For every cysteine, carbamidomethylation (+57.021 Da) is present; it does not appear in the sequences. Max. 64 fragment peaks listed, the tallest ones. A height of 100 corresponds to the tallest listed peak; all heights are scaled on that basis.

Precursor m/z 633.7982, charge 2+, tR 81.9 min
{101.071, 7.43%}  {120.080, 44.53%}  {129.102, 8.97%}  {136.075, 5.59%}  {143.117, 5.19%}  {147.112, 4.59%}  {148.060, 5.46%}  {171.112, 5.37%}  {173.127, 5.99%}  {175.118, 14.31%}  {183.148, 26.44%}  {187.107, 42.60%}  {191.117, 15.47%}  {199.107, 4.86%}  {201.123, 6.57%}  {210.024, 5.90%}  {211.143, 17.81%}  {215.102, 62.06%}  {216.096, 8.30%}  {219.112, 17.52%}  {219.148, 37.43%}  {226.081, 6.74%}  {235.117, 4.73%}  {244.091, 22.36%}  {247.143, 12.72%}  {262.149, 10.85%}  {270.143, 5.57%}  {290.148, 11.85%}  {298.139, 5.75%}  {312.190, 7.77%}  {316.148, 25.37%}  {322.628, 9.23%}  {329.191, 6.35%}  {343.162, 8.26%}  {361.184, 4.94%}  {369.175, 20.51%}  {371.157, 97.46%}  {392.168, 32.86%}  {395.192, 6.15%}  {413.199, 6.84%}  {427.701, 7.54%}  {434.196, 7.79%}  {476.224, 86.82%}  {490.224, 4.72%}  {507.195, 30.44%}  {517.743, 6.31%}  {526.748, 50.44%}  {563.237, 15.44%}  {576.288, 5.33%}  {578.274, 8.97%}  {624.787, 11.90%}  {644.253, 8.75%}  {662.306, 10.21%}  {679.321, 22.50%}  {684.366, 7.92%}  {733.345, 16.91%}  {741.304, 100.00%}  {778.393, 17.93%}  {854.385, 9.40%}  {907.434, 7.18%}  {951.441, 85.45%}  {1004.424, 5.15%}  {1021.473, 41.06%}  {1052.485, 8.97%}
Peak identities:
  175.12 y1 +R
  392.17 y3 +GC
  507.20 y4 +N[Deamidated]
  644.25 y5 +H
  322.63 y5 2+
  741.30 y6 +P
  371.16 y6 2+
  854.39 y7 +L
  427.70 y7 2+
  951.44 y8 +P
  476.22 y8 2+
  1052.49 y9 +T
  526.75 y9 2+
  215.10 b2 +DV
  316.15 b3 +T
  413.20 b4 +P
  517.74 y9-H2O 2+
  298.14 b3-H2O
  395.19 b4-H2O
  187.11 a2
  624.79 precursor-H2O 2+
  171.11 TP-CO internal
  173.13 VT-CO internal
  183.15 PL-CO internal
  199.11 TP internal
  201.12 VT internal
  211.14 PL internal
  235.12 PH internal
  312.19 TPL internal
Potential peptides:
1. DVTPLPHN[Deamidated]GCR | good
Calculated monoisotopic mass: 1265.5823 Da | Bond coverage: 8 of 10

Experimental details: Sample details: organism: Synechococcus; treatment: cyanophage infection. The protein sample was treated with trypsin for digestion. Instrument used: Q Exactive. Fragmentation used: HCD.